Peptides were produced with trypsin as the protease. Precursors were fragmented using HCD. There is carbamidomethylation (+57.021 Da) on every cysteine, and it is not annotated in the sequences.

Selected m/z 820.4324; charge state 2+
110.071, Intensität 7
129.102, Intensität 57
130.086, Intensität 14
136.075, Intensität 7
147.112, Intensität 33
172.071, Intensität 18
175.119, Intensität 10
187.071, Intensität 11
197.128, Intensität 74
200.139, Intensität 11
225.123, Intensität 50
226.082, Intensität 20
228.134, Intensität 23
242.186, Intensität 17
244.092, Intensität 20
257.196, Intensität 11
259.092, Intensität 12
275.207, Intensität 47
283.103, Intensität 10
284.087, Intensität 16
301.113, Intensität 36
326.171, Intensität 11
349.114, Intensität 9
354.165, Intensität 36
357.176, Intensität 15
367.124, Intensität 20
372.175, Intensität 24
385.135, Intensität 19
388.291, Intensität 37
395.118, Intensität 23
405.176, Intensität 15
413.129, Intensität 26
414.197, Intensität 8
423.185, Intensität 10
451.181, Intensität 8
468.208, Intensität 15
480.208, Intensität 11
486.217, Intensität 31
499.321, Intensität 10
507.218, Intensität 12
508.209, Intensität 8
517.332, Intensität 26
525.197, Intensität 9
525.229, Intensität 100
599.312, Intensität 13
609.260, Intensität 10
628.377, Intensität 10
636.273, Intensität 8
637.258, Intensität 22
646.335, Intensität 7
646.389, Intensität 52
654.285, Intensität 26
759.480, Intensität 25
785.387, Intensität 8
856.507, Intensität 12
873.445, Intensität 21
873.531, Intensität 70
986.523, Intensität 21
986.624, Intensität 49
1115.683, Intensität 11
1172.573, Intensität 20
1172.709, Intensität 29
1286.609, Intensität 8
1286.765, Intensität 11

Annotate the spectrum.
m/z 525.229: b5
m/z 197.128: a2
m/z 129.102: y1-H2O
m/z 225.123: b2
m/z 275.207: y2
m/z 388.291: y3
m/z 301.113: internal ENG
m/z 354.165: b3
m/z 147.112: y1
m/z 486.217: internal NIEE
m/z 517.332: y4
m/z 372.175: internal IEE
m/z 228.134: internal IN
m/z 226.082: internal EN-H2O
m/z 244.092: internal EN
m/z 172.071: internal NG
m/z 242.186: internal LK
m/z 468.208: b4
m/z 357.176: internal LEN
m/z 130.086: y1-NH3
m/z 259.092: internal EE
m/z 507.218: b5-H2O
m/z 200.139: internal IN-CO
m/z 257.196: y2-H2O
m/z 187.071: internal GE
m/z 326.171: a3
m/z 283.103: internal ENG-H2O
m/z 499.321: y4-H2O
m/z 451.181: b4-NH3
m/z 414.197: internal LENG

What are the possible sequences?
[Gln->pyro-Glu]-QLENGEINIEELKK (0.99)

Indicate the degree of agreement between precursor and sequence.
Expected m/z 820.4305; deviation +2.3 ppm.

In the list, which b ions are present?
b2, b3, b4 and b5.

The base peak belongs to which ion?
m/z: 525.229 | Ion: b5 | Description: the first 5 residues (QLENG), charge 1+

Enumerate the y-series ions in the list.
y1, y2, y3 and y4.